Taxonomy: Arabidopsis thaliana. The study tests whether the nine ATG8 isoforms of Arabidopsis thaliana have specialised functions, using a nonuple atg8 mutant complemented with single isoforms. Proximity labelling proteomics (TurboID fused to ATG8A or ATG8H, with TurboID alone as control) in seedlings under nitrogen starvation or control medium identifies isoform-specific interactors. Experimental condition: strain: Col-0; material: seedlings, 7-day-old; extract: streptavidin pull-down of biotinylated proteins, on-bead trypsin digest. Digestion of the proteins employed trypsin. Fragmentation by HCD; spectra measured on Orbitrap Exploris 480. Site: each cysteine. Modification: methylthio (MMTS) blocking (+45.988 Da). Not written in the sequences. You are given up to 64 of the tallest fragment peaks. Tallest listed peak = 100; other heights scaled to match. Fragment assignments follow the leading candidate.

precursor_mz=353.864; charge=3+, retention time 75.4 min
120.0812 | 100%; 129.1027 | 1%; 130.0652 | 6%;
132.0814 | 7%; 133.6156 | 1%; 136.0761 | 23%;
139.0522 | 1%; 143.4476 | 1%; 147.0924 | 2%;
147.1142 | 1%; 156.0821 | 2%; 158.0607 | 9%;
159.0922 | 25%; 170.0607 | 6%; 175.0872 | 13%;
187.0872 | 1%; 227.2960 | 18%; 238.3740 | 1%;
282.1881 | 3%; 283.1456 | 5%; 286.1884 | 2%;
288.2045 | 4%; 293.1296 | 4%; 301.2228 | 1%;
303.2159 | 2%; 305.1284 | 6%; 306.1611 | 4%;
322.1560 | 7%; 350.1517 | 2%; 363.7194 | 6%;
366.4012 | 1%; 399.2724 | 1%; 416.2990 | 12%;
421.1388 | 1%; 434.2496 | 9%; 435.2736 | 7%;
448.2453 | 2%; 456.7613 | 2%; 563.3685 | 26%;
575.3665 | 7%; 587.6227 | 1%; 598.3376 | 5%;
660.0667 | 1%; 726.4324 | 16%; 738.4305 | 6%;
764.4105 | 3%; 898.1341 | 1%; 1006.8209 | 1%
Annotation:
| m/z | ion |
|---|---|
| 147.1142 | y1+ |
| 303.2159 | y2+ |
| 416.2990 | y3+ |
| 563.3685 | y4+ |
| 282.1881 | y4++ |
| 726.4324 | y5+ |
| 363.7194 | y5++ |
| 456.7613 | y6++ |
| 129.1027 | y1-H2O+ |
| 286.1884 | y2-NH3+ |
| 399.2724 | y3-NH3+ |
| 448.2453 | y6-NH3++ |
| 306.1611 | a2+ |
| 322.1560 | internal-WY-CO |
| 350.1517 | internal-WY |
| 120.0812 | Imm-F |
| 136.0761 | Imm-Y |
| 159.0922 | Imm-W |
Top hit: FWYFLRK
Assignment confidence: firm
Monoisotopic mass: 1058.5702 Da | Intensity explained: 64% | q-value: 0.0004 | Stretches of unproven order: none